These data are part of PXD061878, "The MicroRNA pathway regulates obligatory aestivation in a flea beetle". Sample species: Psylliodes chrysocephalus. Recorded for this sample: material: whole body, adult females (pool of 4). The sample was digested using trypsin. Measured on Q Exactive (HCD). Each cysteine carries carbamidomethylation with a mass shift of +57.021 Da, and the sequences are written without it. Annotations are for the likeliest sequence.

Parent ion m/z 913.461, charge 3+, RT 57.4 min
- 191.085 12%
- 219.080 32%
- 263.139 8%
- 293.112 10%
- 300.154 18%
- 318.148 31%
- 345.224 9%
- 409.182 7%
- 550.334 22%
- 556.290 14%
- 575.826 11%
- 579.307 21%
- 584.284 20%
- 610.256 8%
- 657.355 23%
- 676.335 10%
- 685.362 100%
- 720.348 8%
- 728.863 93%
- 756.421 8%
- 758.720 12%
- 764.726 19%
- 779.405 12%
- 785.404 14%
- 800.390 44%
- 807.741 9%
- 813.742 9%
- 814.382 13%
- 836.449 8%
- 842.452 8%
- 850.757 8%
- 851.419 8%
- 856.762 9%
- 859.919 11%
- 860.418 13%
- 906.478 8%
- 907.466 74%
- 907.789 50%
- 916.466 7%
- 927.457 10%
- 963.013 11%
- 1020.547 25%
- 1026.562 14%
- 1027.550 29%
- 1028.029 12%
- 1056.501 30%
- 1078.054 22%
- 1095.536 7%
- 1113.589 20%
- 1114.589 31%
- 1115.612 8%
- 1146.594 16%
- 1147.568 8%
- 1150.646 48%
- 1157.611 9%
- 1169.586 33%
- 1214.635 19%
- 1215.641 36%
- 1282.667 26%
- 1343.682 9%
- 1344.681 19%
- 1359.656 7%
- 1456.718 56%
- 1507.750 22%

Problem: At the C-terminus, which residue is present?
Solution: Arginine, i.e. R.

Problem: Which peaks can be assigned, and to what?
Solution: 550.334 [y4], 779.405 [y6 +ND], 907.466 [y7 +Q], 1020.547 [y8 +I], 1157.611 [y9 +H], 579.307 [y9++], 1359.656 [y11 +SD], 1456.718 [y12 +P], 728.863 [y12++], 785.404 [y13++ +L], 906.478 [y15++ +EL], 963.013 [y16++ +L], 1078.054 [y18++ +TE], 1146.594 [y19++ +H], 856.762 [y21+++ +EF], 300.154 [b3 +VAE], 584.284 [b5 +FH], 814.382 [b7 +TE], 927.457 [b8 +L], 1056.501 [b9 +E], 1169.586 [b10 +L], 1282.667 [b11 +L], 859.919 [b15++], 916.466 [b16++ +I], 720.348 [y12-NH3++], 556.290 [a5], 907.789 [p-NH3+++], 263.139 [internal VY], 860.418 [b15++ M+1]

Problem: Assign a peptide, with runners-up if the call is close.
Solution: VAEFHTELELLPSDHIQNDVYIR
Conf.: almost certain, 99%
Another precursor seems to contribute: SMVYETSLLDPNEGIR [z=2] - 219.080 [b2], 318.148 [b3], 345.224 [y3], 610.256 [b5], 685.362 [y6], 800.390 [y7], 1026.562 [y9], 1113.589 [y10], 1214.635 [y11], 1343.682 [y12]